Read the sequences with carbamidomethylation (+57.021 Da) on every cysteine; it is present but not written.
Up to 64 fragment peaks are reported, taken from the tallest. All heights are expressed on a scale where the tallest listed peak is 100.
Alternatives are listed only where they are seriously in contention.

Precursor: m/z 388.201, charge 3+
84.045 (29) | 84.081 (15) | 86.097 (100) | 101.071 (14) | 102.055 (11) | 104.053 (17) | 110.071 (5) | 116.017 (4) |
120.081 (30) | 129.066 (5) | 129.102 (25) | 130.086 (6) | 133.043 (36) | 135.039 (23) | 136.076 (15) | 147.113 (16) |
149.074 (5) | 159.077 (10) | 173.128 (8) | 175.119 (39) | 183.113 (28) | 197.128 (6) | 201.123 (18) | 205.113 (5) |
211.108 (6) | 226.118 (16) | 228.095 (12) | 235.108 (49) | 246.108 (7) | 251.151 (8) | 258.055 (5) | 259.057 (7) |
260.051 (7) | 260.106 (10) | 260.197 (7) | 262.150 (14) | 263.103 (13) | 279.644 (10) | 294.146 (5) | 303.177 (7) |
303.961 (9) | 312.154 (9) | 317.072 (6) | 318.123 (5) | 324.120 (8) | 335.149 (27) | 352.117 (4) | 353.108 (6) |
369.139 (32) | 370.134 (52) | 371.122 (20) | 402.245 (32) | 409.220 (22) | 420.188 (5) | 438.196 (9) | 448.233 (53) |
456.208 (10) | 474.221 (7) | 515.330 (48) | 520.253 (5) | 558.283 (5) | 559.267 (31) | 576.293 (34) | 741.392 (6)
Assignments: 175.119 = y1 +R, 335.149 = y2 +C, 448.233 = y3 +L, 576.293 = y4 +Q, 474.221 = b5, 318.123 = y2-NH3, 558.283 = y4-H2O, 559.267 = y4-NH3, 211.108 = b2-H2O, 312.154 = b3-H2O, 456.208 = b5-H2O, 102.055 = a1, 201.123 = a2, 246.108 = int(TGS), 84.045 = imm(E-H2O), 86.097 = imm(L/I), 101.071 = imm(Q), 133.043 = imm(C(cam))
Proposed peptide: EVTGSIQLCR (99%)
Modifications: only the fixed ones
Formula: C47H83N15O17S
Intensity explained: 40%
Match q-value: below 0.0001
Source protein: Sarcoplasmic/endoplasmic reticulum calcium ATPase 1 (Atp2a1, Q8R429)
Protein positions: 606-615
Taxon: Mus musculus
Neutral mass: 1161.581 Da
Order not shown by the fragments: E1-S5

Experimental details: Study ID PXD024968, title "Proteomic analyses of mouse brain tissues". organism=Mus musculus. Tissue proteins run briefly into an SDS-PAGE gel, single band excised, trypsin digested; label-free shotgun LC-MS/MS on a Q Exactive HF; Mascot search against mouse SwissProt. Protein cleavage by trypsin. Run on Q Exactive HF, fragmented with HCD.